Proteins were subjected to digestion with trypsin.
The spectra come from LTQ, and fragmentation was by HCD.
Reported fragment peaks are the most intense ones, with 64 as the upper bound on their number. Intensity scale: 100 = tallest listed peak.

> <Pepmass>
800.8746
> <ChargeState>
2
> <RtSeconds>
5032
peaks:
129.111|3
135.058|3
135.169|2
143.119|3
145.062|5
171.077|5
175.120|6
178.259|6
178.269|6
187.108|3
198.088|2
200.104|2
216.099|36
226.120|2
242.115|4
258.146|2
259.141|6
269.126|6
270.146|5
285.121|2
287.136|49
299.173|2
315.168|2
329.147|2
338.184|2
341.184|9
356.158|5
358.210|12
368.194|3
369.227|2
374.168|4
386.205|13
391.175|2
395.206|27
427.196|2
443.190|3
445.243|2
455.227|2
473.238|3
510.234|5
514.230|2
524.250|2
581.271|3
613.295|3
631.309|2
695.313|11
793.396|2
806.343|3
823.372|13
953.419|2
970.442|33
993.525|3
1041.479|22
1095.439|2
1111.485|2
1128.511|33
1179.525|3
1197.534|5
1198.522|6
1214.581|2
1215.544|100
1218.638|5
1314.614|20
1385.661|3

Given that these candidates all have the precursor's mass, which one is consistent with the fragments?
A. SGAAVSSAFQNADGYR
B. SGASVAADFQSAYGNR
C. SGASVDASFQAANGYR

Which one? A, SGAAVSSAFQNADGYR. Ion types: b and y; matched: 19 for A, 6 for B and 6 for C.

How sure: 0.99
Assignments:
| m/z | ion |
|---|---|
| 145.062 | b(2)+ |
| 175.120 | y(1)+ |
| 187.108 | internal VS |
| 198.088 | b(3)-H2O+ |
| 200.104 | internal GAA |
| 216.099 | b(3)+ |
| 258.146 | internal AVS |
| 259.141 | a(4)+ |
| 269.126 | b(4)-H2O+ |
| 287.136 | b(4)+ |
| 299.173 | internal GAAV |
| 338.184 | y(2)+ |
| 358.210 | a(5)+ |
| 368.194 | b(5)-H2O+ |
| 386.205 | b(5)+ |
| 395.206 | y(3)+ |
| 445.243 | a(6)+ |
| 455.227 | b(6)-H2O+ |
| 473.238 | b(6)+ |
| 510.234 | y(4)+ |
| 581.271 | y(5)+ |
| 613.295 | b(8)-H2O+ |
| 631.309 | b(8)+ |
| 695.313 | y(6)+ |
| 806.343 | y(7)-NH3+ |
| 823.372 | y(7)+ |
| 953.419 | y(8)-NH3+ |
| 970.442 | y(8)+ |
| 1041.479 | y(9)+ |
| 1111.485 | y(10)-NH3+ |
| 1128.511 | y(10)+ |
| 1197.534 | y(11)-H2O+ |
| 1198.522 | y(11)-NH3+ |
| 1215.544 | y(11)+ |
| 1314.614 | y(12)+ |
| 1385.661 | y(13)+ |